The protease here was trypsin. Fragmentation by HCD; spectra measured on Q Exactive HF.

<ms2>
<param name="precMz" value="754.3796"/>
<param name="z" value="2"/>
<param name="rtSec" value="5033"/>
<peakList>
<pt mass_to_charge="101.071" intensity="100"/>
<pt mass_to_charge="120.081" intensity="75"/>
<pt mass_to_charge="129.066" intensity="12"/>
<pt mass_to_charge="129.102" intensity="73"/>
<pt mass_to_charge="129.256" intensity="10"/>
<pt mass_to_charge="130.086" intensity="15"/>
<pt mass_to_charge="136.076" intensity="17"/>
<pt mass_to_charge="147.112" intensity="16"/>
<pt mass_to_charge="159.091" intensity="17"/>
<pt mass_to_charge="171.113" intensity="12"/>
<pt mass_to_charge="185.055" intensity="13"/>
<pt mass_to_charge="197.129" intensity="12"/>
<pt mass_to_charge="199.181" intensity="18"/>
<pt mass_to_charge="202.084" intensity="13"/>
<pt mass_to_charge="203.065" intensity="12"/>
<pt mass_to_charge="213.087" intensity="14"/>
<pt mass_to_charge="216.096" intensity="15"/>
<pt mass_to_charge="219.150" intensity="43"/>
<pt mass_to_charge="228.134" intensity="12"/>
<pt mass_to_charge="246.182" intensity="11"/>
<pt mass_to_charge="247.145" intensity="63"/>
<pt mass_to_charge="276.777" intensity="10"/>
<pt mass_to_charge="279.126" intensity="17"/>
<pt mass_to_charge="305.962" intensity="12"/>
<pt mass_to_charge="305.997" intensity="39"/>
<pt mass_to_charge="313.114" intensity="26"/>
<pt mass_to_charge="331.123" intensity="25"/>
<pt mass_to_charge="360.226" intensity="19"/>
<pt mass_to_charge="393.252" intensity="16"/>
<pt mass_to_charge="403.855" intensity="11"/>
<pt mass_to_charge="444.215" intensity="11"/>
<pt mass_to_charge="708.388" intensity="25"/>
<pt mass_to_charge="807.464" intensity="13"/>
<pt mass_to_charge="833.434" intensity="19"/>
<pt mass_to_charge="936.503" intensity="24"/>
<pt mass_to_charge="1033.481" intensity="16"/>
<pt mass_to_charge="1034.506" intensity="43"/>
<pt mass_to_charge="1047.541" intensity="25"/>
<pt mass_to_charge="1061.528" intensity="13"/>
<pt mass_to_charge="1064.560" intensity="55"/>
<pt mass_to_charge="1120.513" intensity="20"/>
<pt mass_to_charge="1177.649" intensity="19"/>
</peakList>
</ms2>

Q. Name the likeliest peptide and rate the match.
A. DSQIQEVSDLFVK (very likely, 90%)

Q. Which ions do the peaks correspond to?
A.
101.071 → imm Q
120.081 → imm F
129.102 → y1-H2O
130.086 → y1-NH3
147.112 → y1
185.055 → b2-H2O
203.065 → b2
246.182 → y2
313.114 → b3-H2O
331.123 → b3
360.226 → int(LFV)
393.252 → y3
444.215 → b4
708.388 → y6
807.464 → y7
936.503 → y8
1047.541 → y9-NH3
1064.560 → y9
1177.649 → y10

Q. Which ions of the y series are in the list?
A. y1, y2, y3, y6, y7, y8, y9 and y10.

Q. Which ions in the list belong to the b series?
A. b2, b3 and b4.

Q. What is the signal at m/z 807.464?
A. Assignment for m/z 807.464: y7, i.e. the last 7 residues (VSDLFVK), charge 1+.